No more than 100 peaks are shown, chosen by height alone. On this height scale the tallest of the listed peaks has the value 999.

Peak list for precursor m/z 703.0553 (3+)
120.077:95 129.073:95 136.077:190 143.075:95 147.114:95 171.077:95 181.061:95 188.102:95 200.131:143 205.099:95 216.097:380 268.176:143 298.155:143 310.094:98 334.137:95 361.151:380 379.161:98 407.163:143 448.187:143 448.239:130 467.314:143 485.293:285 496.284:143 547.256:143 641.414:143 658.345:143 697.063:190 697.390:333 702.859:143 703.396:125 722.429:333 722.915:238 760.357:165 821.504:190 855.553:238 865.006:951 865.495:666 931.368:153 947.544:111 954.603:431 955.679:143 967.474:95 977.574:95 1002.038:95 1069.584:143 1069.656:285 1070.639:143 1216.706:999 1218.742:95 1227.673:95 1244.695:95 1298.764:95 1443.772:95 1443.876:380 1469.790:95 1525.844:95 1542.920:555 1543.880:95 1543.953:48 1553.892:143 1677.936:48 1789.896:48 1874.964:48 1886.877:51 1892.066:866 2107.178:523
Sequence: NTYSVVNIFDVTLRPQLK
ID confidence: 0.99
Modifications: none
Calculated mass: 2106.1473 Da
Explained intensity: 67%
Backbone bonds with an ion: 12 of 17
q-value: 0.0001
Measured neutral mass: 2106.144 Da
Order not fixed by the main ion series: N1-T2, N7-I8, T12-L13, P15-L17
Peak labels:
Imm-Y	136.077
y1	147.114
a2	188.102
b2	216.097
b3-H2O	361.151
b3	379.161
b4-H2O	448.187
y4	485.293
b5-H2O	547.256
y5	641.414
p-H2O+++	697.063
p-NH3+++	697.390
y12++	722.429
b7-H2O	760.357
y14++	821.504
y7	855.553
y15++	865.006
y15++ isotope	865.495
y8	954.603
y9	1069.656
y10	1216.706
y12	1443.876
y13-NH3	1525.844
y13	1542.920
y16	1892.066
p	2107.178

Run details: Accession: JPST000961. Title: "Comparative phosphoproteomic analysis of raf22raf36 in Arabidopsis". Species sampled: Arabidopsis thaliana. Proteins were digested with trypsin. The spectra were recorded on TripleTOF 5600.